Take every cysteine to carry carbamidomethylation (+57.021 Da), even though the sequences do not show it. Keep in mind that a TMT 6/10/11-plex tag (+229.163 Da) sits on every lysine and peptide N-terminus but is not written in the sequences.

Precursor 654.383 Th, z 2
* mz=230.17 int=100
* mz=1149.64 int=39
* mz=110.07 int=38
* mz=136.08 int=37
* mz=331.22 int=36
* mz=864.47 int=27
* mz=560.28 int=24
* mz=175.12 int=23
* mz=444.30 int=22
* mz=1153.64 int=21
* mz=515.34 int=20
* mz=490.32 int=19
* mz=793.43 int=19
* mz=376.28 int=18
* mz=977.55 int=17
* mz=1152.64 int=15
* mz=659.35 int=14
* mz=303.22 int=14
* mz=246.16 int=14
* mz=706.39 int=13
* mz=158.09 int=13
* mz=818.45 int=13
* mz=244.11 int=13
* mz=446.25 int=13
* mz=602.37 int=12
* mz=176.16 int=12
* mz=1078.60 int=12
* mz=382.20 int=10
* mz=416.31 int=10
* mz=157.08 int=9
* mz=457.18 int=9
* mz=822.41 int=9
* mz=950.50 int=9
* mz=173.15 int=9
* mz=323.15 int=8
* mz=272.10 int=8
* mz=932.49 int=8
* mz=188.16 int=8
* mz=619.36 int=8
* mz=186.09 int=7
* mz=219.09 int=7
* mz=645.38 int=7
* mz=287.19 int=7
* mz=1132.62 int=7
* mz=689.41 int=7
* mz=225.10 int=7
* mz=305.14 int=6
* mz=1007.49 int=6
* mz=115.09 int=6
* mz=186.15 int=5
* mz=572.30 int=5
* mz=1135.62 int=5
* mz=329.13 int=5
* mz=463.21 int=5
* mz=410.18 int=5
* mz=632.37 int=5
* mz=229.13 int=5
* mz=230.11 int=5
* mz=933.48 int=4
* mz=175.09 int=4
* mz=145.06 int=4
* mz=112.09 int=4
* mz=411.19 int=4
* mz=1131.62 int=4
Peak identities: {"230.17": "cleaved tag", "303.22": "a1", "331.22": "b1", "376.28": "y1", "416.31": "a2", "444.30": "b2", "490.32": "y2", "515.34": "b3", "602.37": "b4", "619.36": "y3", "645.38": "parent-H2O++", "689.41": "b5", "706.39": "y4", "793.43": "y5", "818.45": "b6", "864.47": "y6", "932.49": "b7", "977.55": "y7"}
Putative peptide: TIASSQ(+0.98)NK
Certainty: 0.99
Lower-ranked matches: n/a
Chemical formula: C50[13C]8H100N12[15N]2O19 | Monoisotopic mass: 1306.7498 Da | Matched intensity: 43% | Source protein: Prohibitin (Phb2, A8DYI6) | Protein positions: 264-271 | Taxon: Drosophila melanogaster | Precursor neutral mass: 1306.751 Da

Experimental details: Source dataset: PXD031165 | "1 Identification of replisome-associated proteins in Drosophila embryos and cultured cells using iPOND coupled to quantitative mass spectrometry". The origin of the sample is Drosophila melanogaster. EdU pulse (about 10 min) or thymidine chase (30 min), formaldehyde fixation, click biotinylation, streptavidin capture; trypsin digestion, TMT10plex labelling, MudPIT LC-MS/MS on Exploris 480 (embryos) or Q Exactive HF (S2 cells), Proteome Discoverer search results. The sample: extract: iPOND streptavidin pull-down of EdU-labelled nascent chromatin; multiplexed conditions: EdU pulse and thymidine chase replicates. Peptides were produced with trypsin as the protease. Fragmentation technique: HCD.